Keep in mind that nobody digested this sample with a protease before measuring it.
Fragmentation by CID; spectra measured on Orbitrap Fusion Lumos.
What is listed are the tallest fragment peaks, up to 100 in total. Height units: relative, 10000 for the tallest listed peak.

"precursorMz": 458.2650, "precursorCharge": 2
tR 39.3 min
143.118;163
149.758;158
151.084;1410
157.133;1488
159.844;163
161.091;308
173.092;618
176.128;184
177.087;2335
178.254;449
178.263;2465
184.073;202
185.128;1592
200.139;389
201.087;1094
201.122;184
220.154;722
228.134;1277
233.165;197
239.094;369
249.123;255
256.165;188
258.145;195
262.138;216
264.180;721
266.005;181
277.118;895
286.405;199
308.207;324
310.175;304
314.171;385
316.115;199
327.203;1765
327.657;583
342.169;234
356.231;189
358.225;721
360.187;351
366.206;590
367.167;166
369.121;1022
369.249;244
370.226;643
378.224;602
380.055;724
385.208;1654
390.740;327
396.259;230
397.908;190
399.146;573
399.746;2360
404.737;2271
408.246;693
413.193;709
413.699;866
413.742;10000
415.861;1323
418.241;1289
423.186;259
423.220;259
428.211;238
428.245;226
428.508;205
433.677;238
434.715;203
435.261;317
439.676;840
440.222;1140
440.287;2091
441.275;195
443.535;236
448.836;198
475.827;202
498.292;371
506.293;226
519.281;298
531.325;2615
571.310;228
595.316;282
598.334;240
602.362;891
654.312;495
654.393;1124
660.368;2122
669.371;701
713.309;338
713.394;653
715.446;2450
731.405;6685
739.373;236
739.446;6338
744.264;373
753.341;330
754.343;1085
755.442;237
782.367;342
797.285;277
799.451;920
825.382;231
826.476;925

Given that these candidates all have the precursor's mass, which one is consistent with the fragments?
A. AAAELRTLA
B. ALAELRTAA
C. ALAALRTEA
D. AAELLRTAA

Chosen: B (ALAELRTAA).

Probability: 0.99
Peak labels:
a2: 157.133
y2: 161.091
b2: 185.128
b3: 256.165
y3: 262.138
internal-LAE: 314.171
y7^2+: 366.206
b7^2+: 378.224
b4: 385.208
b8-H2O^2+: 404.737
b8^2+: 413.742
y4: 418.241
b5: 498.292
y5: 531.325
b6: 654.393
y6: 660.368
y7-H2O: 713.394
y7: 731.405
b7: 755.442
b8: 826.476